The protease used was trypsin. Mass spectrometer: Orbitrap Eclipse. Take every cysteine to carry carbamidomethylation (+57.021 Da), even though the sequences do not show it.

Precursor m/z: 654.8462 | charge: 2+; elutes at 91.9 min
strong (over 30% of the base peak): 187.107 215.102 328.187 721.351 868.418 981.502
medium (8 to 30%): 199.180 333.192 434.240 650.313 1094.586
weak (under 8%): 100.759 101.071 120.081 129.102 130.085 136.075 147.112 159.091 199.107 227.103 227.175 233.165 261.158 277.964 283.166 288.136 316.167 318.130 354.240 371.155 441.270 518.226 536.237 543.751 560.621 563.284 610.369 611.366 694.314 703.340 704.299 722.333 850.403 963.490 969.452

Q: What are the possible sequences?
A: DVLLFASETWK [99%]

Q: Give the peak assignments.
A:
mz,ion
147.112,y1+
333.192,y2+
434.240,y3+
563.284,y4+
650.313,y5+
721.351,y6+
868.418,y7+
981.502,y8+
1094.586,y9+
215.102,b2+
328.187,b3+
441.270,b4+
129.102,y1-H2O+
130.085,y1-NH3+
316.167,y2-NH3+
703.340,y6-H2O+
850.403,y7-H2O+
963.490,y8-H2O+
187.107,a2+
199.180,int LL-CO
227.175,int LL
233.165,int LF-CO
261.158,int LF
288.136,int TW
318.130,int SET
120.081,immonium F
159.091,immonium W

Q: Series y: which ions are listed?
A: y1, y2, y3, y4, y5, y6, y7, y8 and y9.